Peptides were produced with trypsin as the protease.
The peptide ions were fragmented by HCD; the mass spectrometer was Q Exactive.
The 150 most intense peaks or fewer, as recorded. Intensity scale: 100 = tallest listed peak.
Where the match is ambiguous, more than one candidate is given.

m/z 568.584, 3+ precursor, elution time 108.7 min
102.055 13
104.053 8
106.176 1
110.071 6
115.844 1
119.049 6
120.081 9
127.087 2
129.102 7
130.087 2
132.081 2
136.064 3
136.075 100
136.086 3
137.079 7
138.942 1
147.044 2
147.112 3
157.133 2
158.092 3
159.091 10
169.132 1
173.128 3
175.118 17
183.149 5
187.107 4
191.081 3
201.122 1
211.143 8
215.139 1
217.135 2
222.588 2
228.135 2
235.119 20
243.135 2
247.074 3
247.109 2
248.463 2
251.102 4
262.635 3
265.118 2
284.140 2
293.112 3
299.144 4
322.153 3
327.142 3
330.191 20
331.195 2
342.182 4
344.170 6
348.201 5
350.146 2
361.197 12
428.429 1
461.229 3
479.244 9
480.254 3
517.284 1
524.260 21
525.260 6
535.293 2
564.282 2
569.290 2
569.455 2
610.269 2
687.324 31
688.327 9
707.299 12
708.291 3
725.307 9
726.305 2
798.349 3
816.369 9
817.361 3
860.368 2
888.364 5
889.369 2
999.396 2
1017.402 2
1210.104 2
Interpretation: HPLMMDYEYYWR, 0.99
Mods: none; Theoretical neutral mass: 1702.7272 Da; Share of listed intensity explained: 77%; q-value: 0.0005; Protein: Alpha-1,2-mannosyltransferase (DASC09_046220, A0AAV5QSB1); Location: 229-240; Measured neutral mass: 1702.730 Da; Residues whose order the peaks leave open: H1-P2, M5-D6
Labelled peaks: 136.075 is imm(Y), 687.324 is y4, 524.260 is y3, 330.191 is b3-H2O, 235.119 is b2, 175.118 is y1, 102.055 is imm(E), 361.197 is y2, 707.299 is b6-H2O, 159.091 is imm(W), 688.327 is y4 isotope, 816.369 is y5, 479.244 is b4, 725.307 is b6, 104.053 is imm(M), 211.143 is internal PL, 137.079 is imm(Y) isotope, 110.071 is imm(H), 344.170 is y4²⁺, 525.260 is y3 isotope, 183.149 is internal PL-CO, 348.201 is b3, 888.364 is b7, 342.182 is internal PLM, 158.092 is y1-NH3, 293.112 is internal YE, 461.229 is b4-H2O, 798.349 is y5-H2O, 247.074 is internal MD, 262.635 is y3²⁺, 999.396 is b8-H2O, 726.305 is b6 isotope, 265.118 is internal YE-CO, 889.369 is b7 isotope, 1017.402 is b8, 331.195 is b3-H2O isotope